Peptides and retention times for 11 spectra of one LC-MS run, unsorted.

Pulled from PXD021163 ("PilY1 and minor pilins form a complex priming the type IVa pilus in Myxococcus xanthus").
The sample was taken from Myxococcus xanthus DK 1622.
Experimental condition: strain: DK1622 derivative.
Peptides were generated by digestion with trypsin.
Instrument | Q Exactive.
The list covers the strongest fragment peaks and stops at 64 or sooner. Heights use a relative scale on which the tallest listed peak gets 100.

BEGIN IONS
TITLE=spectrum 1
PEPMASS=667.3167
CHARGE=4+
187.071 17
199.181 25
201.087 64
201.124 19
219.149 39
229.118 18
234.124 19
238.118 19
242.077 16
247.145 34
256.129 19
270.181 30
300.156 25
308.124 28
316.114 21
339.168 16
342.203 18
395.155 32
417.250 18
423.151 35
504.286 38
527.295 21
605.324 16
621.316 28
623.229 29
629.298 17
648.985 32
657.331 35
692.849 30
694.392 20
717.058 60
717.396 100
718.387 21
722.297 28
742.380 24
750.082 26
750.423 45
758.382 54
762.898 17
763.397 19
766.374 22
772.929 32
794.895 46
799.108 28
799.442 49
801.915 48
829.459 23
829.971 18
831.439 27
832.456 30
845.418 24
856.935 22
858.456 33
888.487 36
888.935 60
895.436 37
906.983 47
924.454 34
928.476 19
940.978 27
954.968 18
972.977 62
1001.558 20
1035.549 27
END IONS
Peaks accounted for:
mz,ion
621.316,y4
758.382,y5
895.436,y6
657.331,y10++
692.849,y11++
794.895,y13++
845.418,y14++
888.935,y15++
924.454,y16++
972.977,y17++
648.985,y17+++
201.087,b2
316.114,b3
623.229,b6
722.297,b7
831.439,y6-CH4SO
762.898,y13-CH4SO++
856.935,y15-CH4SO++
940.978,y17-CH4SO++
238.118,int(PAS-H2O)
256.129,int(PAS)
308.124,int(SGY)
423.151,int(DSGY)
763.397,y13-CH4SO++ 13C
Candidate sequences:
* AEDSGYVPASTGFASFALHHWM(ox)LR [0.98]
RT: 87.5 min

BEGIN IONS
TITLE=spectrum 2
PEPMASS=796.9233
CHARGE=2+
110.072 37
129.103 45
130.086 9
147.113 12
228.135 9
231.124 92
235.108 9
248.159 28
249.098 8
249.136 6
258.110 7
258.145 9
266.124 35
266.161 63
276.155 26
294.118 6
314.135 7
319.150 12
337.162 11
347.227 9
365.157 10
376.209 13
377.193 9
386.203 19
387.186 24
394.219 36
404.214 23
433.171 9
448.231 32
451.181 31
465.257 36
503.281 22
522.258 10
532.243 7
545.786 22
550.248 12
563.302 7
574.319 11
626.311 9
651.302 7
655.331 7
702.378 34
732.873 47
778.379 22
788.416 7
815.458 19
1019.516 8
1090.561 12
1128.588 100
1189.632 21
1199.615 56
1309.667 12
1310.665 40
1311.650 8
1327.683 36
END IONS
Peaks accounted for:
mz,ion
147.113,y1
276.155,y2
404.214,y3
503.281,y4
574.319,y5
702.378,y7
815.458,y8
1128.588,y11
1199.615,y12
1327.683,y13
732.873,y14++
266.161,b2
394.219,b3
465.257,b4
778.379,b7
1019.516,b10
1090.561,b11
545.786,b11++
1189.632,b12
129.103,y1-H2O
130.086,y1-NH3
258.145,y2-H2O
386.203,y3-H2O
387.186,y3-NH3
1309.667,y13-H2O
1310.665,y13-NH3
249.136,b2-NH3
376.209,b3-H2O
377.193,b3-NH3
448.231,b4-NH3
788.416,parent-NH3++
228.135,int(VQ)
258.110,int(QE)
266.124,int(HQ)
314.135,int(PTD)
337.162,int(HQA)
110.072,H immonium
Candidate sequences:
* KHQAPTDIGAAVQEK [0.99]
RT: 19.4 min

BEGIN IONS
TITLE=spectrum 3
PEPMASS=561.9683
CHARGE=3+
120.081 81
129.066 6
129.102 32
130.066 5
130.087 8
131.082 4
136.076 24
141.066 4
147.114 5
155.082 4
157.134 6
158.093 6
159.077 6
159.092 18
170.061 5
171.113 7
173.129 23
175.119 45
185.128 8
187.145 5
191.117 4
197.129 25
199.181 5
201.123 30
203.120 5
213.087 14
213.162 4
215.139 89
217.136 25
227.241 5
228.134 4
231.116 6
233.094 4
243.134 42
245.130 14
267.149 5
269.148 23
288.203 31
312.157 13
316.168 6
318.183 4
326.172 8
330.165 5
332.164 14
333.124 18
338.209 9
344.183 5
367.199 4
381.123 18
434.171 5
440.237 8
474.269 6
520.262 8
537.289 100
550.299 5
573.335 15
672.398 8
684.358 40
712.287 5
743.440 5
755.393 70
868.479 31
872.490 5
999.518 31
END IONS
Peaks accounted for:
mz,ion
175.119,y1
440.237,y4
537.289,y5
269.148,y5++
684.358,y6
755.393,y7
868.479,y8
999.518,y9
243.134,b2
158.093,y1-NH3
520.262,y5-NH3
338.209,b3-H2O
215.139,a2
155.082,int(PG)
157.134,int(IA-CO)
173.129,int(TV-CO)
185.128,int(IA)
201.123,int(TV)
203.120,int(VM-CO)
217.136,int(MI-CO)
231.116,int(VM)
245.130,int(MI)
312.157,int(ETV-H2O)
316.168,int(MIA)
326.172,int(LET-H2O)
330.165,int(ETV)
332.164,int(TVM)
344.183,int(LET)
120.081,F immonium
Candidate sequences:
* EILETVMIAFPGHAR [0.99]
RT: 82.5 min

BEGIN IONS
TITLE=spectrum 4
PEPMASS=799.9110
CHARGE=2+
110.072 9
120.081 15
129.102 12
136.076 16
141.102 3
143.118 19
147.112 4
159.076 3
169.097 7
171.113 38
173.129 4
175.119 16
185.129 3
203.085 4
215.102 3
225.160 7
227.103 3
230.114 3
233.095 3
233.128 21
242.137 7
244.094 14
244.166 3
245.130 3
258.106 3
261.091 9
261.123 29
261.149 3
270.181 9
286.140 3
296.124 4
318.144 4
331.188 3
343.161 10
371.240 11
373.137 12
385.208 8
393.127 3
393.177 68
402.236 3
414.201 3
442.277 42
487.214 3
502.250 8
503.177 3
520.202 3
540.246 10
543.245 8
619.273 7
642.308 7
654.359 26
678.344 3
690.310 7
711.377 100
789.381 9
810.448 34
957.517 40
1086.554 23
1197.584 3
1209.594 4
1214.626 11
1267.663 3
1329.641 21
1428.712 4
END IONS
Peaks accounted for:
mz,ion
175.119,y1
371.240,y3
442.277,y4
654.359,y6
711.377,y7
810.448,y8
957.517,y9
1086.554,y10
1214.626,y11
1329.641,y12
1428.712,y13
171.113,b2
270.181,b3
385.208,b4
642.308,b6
789.381,b7
1197.584,y11-NH3
143.118,a2
141.102,int(AP-CO)
169.097,int(AP)
215.102,int(VD)
230.114,int(QE-CO)
244.094,int(DQ)
258.106,int(QE)
286.140,int(AVD)
343.161,int(VDQ)
373.137,int(DQE)
414.201,int(AVDQ)
520.202,int(DQEF)
120.081,F immonium
Candidate sequences:
* VAVDQEFVGPDAPVR [0.99]
RT: 54.0 min

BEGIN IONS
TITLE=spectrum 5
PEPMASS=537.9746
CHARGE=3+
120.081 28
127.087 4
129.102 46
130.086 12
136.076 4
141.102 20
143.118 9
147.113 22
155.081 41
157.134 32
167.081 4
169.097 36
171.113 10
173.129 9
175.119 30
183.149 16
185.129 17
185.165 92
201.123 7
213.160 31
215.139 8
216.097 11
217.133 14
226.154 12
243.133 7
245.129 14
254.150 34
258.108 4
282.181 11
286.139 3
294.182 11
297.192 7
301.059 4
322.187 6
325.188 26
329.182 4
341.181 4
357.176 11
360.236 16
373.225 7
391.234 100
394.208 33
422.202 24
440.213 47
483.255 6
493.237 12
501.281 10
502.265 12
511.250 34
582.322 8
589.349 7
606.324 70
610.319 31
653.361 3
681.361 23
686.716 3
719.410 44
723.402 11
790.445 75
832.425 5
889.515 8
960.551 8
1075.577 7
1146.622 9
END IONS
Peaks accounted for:
mz,ion
147.113,y1
294.182,y2
391.234,y3
606.324,y5
719.410,y6
790.445,y7
889.515,y8
960.551,y9
1075.577,y10
1146.622,y11
213.160,b2
723.402,b8
129.102,y1-H2O
130.086,y1-NH3
373.225,y3-H2O
501.281,y4-H2O
502.265,y4-NH3
185.165,a2
127.087,int(PG-CO)
143.118,int(VA-CO)
155.081,int(PG)
157.134,int(AI-CO)
171.113,int(VA)
173.129,int(IS-CO)
185.129,int(AI)
201.123,int(IS)
216.097,int(SQ)
217.133,int(PF-CO)
245.129,int(PF)
254.150,int(PGV)
258.108,int(ADA)
286.139,int(VAD)
325.188,int(PGVA)
329.182,int(ISQ)
357.176,int(VADA)
440.213,int(PGVAD)
511.250,int(PGVADA)
120.081,F immonium
Candidate sequences:
* VLPGVADAVAISQPFK [0.99]
RT: 81.9 min

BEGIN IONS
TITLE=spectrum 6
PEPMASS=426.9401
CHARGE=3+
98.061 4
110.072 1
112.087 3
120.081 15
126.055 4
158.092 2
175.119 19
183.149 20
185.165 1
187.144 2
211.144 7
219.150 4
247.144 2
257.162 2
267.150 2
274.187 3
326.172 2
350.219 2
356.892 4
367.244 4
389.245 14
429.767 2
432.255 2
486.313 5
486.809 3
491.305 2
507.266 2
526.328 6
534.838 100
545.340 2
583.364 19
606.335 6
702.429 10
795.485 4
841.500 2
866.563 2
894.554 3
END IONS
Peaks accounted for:
mz,ion
175.119,y1
274.187,y2
702.429,y6
429.767,y7++
486.313,y8++
534.838,y9++
356.892,y9+++
583.364,y10++
389.245,y10+++
211.144,b2
158.092,y1-NH3
257.162,y2-NH3
841.500,y7-NH3
526.328,y9-NH3++
183.149,a2
367.244,int(PLR)
112.087,R-NH3 immonium
120.081,F immonium
Candidate sequences:
* LPPLRPFALVR [0.99]
RT: 72.1 min

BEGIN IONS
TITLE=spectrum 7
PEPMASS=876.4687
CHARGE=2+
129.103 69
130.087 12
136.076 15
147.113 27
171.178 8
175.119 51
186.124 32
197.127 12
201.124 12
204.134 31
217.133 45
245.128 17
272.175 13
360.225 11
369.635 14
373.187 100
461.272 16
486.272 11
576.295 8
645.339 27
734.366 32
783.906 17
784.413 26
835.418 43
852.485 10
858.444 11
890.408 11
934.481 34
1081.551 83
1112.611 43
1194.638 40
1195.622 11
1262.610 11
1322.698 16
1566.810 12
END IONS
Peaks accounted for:
mz,ion
147.113,y1
204.134,y2
360.225,y4
461.272,y5
576.295,y6
734.366,y8
835.418,y9
934.481,y10
1081.551,y11
1194.638,y12
1322.698,y13
1566.810,y15
783.906,y15++
186.124,b2
129.103,y1-H2O
130.087,y1-NH3
201.124,int(VT)
217.133,int(PF-CO)
245.128,int(PF)
373.187,int(PFQ)
486.272,int(PFQI)
784.413,y15++ 13C
Candidate sequences:
* GKPFQIFVTGTDTGVGK [0.99]
RT: 61.0 min

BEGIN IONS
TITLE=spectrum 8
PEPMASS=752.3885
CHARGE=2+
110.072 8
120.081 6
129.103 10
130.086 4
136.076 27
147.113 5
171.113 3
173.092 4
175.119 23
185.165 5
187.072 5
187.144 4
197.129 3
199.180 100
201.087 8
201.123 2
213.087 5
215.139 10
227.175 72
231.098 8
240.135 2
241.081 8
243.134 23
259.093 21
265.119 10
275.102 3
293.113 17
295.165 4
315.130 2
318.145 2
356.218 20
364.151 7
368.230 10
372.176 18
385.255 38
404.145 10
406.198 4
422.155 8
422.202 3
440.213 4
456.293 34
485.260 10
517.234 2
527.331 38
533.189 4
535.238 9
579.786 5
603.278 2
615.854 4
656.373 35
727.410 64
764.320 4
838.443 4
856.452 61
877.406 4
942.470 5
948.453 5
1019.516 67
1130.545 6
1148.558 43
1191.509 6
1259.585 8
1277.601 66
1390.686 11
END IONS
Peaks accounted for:
mz,ion
175.119,y1
385.255,y3
456.293,y4
527.331,y5
656.373,y6
727.410,y7
856.452,y8
1019.516,y9
1148.558,y10
1277.601,y11
1390.686,y12
227.175,b2
356.218,b3
485.260,b4
368.230,y3-NH3
838.443,y8-H2O
1130.545,y10-H2O
1259.585,y11-H2O
199.180,a2
173.092,int(EA-CO)
201.087,int(EA)
215.139,int(LE-CO)
231.098,int(EE-CO)
240.135,int(AAP)
241.081,int(EE-H2O)
243.134,int(LE)
259.093,int(EE)
265.119,int(EY-CO)
275.102,int(EY-H2O)
293.113,int(EY)
364.151,int(YEA)
372.176,int(LEE)
404.145,int(EEY-H2O)
422.155,int(EEY)
535.238,int(LEEY)
136.076,Y immonium
Candidate sequences:
* ILEEYEAEAAPLR [0.99]
RT: 53.6 min

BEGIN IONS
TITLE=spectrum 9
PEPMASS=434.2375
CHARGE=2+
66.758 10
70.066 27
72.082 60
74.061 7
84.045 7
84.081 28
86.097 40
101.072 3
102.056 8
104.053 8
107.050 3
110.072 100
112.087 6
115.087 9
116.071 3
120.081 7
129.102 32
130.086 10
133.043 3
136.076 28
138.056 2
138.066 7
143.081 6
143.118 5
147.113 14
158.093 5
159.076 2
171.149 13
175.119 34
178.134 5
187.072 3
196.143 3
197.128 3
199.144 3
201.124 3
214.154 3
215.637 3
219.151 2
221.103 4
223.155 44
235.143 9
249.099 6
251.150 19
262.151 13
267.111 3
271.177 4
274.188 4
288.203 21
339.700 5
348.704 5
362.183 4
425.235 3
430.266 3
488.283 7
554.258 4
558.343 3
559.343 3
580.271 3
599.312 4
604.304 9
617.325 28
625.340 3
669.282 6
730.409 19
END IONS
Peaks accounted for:
mz,ion
175.119,y1
288.203,y2
488.283,y4
617.325,y5
730.409,y6
251.150,b2
580.271,b5
158.093,y1-NH3
271.177,y2-NH3
599.312,y5-H2O
362.183,b3-H2O
223.155,a2
425.235,parent-H2O++
84.045,E-H2O immonium
86.097,L/I immonium
102.056,E immonium
110.072,H immonium
112.087,R-NH3 immonium
Candidate sequences:
* HIEAEIR [0.99]
RT: 14.0 min

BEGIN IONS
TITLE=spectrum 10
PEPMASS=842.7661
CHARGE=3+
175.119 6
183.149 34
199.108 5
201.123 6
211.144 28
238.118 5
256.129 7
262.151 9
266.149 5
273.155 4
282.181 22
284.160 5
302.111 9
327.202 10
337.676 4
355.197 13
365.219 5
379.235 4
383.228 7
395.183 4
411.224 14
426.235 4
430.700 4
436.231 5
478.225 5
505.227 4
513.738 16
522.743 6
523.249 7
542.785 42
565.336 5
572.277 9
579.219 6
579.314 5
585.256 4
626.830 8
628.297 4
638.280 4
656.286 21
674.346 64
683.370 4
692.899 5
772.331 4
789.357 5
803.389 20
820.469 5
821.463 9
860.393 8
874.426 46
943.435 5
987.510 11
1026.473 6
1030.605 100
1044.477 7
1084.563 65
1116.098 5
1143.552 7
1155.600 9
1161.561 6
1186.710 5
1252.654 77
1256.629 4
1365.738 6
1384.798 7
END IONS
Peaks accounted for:
mz,ion
175.119,y1
262.151,y2
478.225,y4
674.346,y6
337.676,y6++
803.389,y7
874.426,y8
987.510,y9
1084.563,y10
542.785,y10++
1155.600,y11
1252.654,y12
626.830,y12++
1365.738,y13
683.370,y13++
302.111,b2
579.219,b4
789.357,b6
860.393,b7
1161.561,b10
772.331,b6-NH3
943.435,b8-H2O
1044.477,b9-H2O
1143.552,b10-H2O
1256.629,b11-H2O
183.149,int(PL-CO)
201.123,int(TV)
211.144,int(PL)
266.149,int(PAP)
282.181,int(PLA)
284.160,int(PVS)
379.235,int(LPAP)
383.228,int(PLAT)
411.224,int(PIAE)
579.314,int(PAPIAE)
Candidate sequences:
* WDYNPLATTVLPAPIAEPVSESR [0.99]
RT: 99.9 min

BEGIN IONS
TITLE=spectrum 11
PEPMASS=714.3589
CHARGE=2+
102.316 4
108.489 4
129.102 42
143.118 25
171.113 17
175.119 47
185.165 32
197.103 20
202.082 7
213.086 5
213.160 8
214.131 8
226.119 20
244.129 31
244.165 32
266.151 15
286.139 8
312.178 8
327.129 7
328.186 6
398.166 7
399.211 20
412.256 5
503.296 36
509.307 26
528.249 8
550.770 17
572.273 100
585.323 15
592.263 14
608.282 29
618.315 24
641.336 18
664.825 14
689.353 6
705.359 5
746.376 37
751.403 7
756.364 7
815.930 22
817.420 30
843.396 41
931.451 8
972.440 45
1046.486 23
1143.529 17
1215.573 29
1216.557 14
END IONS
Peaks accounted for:
mz,ion
175.119,y1
312.178,y2
399.211,y3
528.249,y4
641.336,y5
756.364,y6
843.396,y7
972.440,y8
550.770,y9++
608.282,y10++
664.825,y11++
213.160,b2
328.186,b3
585.323,b5
185.165,a2
705.359,parent-H2O++
Candidate sequences:
* VLDKESDLESHR [0.99]
RT: 14.7 min